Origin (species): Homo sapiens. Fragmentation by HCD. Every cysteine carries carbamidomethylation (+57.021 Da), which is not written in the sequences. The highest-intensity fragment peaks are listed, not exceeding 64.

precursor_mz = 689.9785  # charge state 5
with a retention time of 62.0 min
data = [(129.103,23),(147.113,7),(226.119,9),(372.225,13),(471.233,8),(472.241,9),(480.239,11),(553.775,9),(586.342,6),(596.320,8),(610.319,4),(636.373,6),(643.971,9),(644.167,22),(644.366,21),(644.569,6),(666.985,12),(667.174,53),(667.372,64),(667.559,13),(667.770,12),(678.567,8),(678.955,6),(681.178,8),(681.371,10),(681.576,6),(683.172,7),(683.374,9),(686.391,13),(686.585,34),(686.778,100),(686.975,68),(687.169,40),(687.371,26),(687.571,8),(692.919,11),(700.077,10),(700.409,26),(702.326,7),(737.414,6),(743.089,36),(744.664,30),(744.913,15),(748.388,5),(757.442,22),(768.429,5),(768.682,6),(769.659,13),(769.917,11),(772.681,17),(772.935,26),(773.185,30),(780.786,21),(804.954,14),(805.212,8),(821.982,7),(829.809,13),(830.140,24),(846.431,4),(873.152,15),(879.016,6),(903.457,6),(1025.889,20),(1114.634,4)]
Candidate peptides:
* DDKLTEKEFIEGTLANKEILRLIQFEPQK 90%
Elemental formula: C155H253N39O49 | Calculated mass: 3444.8504 Da | Error: +1.6 ppm | Share of listed intensity explained: 30% | Source protein: Recoverin (RCVRN, P35243) | Protein's organism: Homo sapiens | Stretches of unproven order: K3-L4, T5-E6, K7-E8, G12-K17, L20-E26, P27-Q28
Fragment annotation: 743.089 = y19+++; 686.585 = precursor-NH3^5; 830.140 = y21+++ isotope; 129.103 = y1-H2O; 757.442 = y12++; 644.167 = y27^5 isotope; 644.366 = y27^5 2nd isotope; 780.786 = y20+++; 829.809 = y21+++; 372.225 = y3; 692.919 = y11++; 480.239 = b8++; 700.077 = y18+++; 643.971 = y27^5; 472.241 = b4; 553.775 = b9++; 471.233 = b8-H2O++; 147.113 = y1; 702.326 = b6; 644.569 = y27^5 3rd isotope; 636.373 = y10++; 610.319 = b10++